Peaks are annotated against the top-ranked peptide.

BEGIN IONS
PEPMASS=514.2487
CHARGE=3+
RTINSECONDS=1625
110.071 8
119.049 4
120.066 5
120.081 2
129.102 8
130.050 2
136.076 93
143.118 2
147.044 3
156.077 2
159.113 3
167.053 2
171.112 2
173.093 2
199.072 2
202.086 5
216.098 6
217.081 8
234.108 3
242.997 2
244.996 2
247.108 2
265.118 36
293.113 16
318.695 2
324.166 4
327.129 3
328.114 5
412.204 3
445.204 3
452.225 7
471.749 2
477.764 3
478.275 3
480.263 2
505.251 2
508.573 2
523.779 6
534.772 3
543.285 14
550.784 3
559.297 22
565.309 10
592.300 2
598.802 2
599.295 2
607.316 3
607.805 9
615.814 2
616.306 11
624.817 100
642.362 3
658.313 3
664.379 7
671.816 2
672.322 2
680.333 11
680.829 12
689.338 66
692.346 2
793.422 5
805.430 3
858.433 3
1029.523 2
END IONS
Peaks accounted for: y(7) 2+ at 480.263; y(8) 2+ at 523.779; y(9) 2+ at 559.297; y(10) 2+ at 624.817; y(11) 2+ at 689.338; b(2) at 293.113; b(10) 2+ at 616.306; b(11) 2+ at 680.333; y(5)-NH3 at 692.346; y(6)-NH3 at 805.430; y(7)-NH3 2+ at 471.749; y(8)-NH3 at 1029.523; y(9)-NH3 2+ at 550.784; y(10)-H2O 2+ at 615.814; y(11)-NH3 2+ at 680.829; b(11)-NH3 2+ at 671.816; a(2) at 265.118; parent-NH3 3+ at 508.573; int SQ at 216.098; imm. H at 110.071; imm. Y at 136.076; b(11)-NH3 2+ iso1 at 672.322
Best hit: YEMASHLRRSQY
ID confidence: almost certain, 99%
Modified residues: none
Formula: C66H101N21O20S
Share of listed intensity explained: 72%
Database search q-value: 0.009
Organism: Homo sapiens

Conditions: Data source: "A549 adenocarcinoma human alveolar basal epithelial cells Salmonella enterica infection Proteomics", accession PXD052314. Organisms in this study: Escherichia coli and Homo sapiens. Recorded for this sample: strain: A549; material: cells. The peptides were measured without protease digestion. Note that the data were acquired on Orbitrap Exploris 480 with HCD fragmentation.